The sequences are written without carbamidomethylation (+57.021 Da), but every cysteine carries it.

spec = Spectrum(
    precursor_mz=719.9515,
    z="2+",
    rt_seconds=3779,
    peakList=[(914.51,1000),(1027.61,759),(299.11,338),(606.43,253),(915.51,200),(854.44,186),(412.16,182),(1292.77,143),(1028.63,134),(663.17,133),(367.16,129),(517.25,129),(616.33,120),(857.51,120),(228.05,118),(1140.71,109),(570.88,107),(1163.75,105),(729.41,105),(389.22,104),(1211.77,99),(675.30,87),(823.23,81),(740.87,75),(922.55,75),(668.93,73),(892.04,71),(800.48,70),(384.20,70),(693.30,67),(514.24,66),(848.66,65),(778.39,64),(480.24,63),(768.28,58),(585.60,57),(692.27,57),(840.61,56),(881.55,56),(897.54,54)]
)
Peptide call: LNAILGQIVKLEK
Estimated confidence: 0.99
Close rivals: n/a
PTMs: none
Chemical formula: C66H119N17O18
Precursor mass error: -2.4 ppm
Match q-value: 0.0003
Residues the ladder does not order: L1-N2
Peak labels:
  228.05 b2
  299.11 b3
  384.20 a4
  389.22 y3
  412.16 b4
  514.24 y9++
  517.25 y4
  570.88 y10++
  606.43 y11++
  616.33 y5
  692.27 b7-H2O
  693.30 b7-NH3
  729.41 y6
  840.61 y7-NH3
  857.51 y7
  897.54 y8-NH3
  914.51 y8
  915.51 y8 M+1
  922.55 b9
  1027.61 y9
  1028.63 y9 M+1
  1140.71 y10
  1163.75 b11
  1211.77 y11
  1292.77 b12

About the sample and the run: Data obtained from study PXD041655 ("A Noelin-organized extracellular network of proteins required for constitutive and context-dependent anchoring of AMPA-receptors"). Species in the dataset: Mus musculus and Rattus norvegicus. Experimental condition: method: Orbitrap Elite, nanoLC-MS/MS, CID top-10, positive; genotype: Noelin-1/2/3 triple knockout; treatment: affinity purification with anti-GluA1-4 antibody mix. The digestion used trypsin. The experiment used CID for fragmentation. Fragment m/z values are accurate only to about 0.5.